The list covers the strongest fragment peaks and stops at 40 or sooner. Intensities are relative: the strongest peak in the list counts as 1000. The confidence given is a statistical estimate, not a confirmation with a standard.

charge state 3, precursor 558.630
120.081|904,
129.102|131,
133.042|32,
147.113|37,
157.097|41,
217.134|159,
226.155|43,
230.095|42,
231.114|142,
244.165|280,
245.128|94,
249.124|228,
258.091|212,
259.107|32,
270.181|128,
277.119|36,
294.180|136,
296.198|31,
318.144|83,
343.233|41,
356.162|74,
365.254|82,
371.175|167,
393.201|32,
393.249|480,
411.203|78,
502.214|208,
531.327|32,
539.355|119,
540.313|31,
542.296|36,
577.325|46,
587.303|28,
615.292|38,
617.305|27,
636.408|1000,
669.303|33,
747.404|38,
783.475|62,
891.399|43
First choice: EFPFPC[Carbamidomethyl]LFPPVVPK, confident
Modifications: carbamidomethylation on C6 | Chemical formula: C84H120N16O18S | Theoretical neutral mass: 1672.8687 Da | Share of listed intensity explained: 88% | Bonds covered: 8 of 13 | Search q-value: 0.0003 | Observed mass: 1672.868 Da
Assigned peaks:
120.081|904 [immonium F],
129.102|131 [y1-H2O],
133.042|32 [immonium C(cam)],
147.113|37 [y1],
157.097|41 [unknown],
217.134|159 [int FP-CO],
226.155|43 [y2-H2O],
230.095|42 [int PC[Carbamidomethyl]-CO],
231.114|142 [unknown],
244.165|280 [y2],
245.128|94 [int FP],
249.124|228 [a2],
258.091|212 [int PC[Carbamidomethyl]],
259.107|32 [b2-H2O],
270.181|128 [y5 2+],
277.119|36 [b2],
294.180|136 [int PPV],
296.198|31 [int PVV],
318.144|83 [unknown],
343.233|41 [y3],
356.162|74 [b3-H2O],
365.254|82 [unknown],
371.175|167 [int PC[Carbamidomethyl]L],
393.201|32 [unknown],
393.249|480 [int PPVV],
411.203|78 [unknown],
502.214|208 [int PFPC[Carbamidomethyl]],
531.327|32 [unknown],
539.355|119 [y5],
540.313|31 [unknown],
542.296|36 [unknown],
577.325|46 [y10 2+],
587.303|28 [unknown],
615.292|38 [int PFPC[Carbamidomethyl]L],
617.305|27 [unknown],
636.408|1000 [y6],
669.303|33 [unknown],
747.404|38 [unknown],
783.475|62 [y7],
891.399|43 [b7]

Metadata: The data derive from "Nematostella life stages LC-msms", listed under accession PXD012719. The sample comes from Nematostella vectensis. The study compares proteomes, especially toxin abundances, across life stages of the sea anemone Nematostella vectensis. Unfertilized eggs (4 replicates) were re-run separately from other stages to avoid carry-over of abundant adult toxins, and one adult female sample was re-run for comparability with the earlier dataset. Enzymatic digestion was performed using trypsin. Mass spectrometer: Q Exactive. Processing: isotope clusters collapsed and converted to charge 1; other peaks left as measured.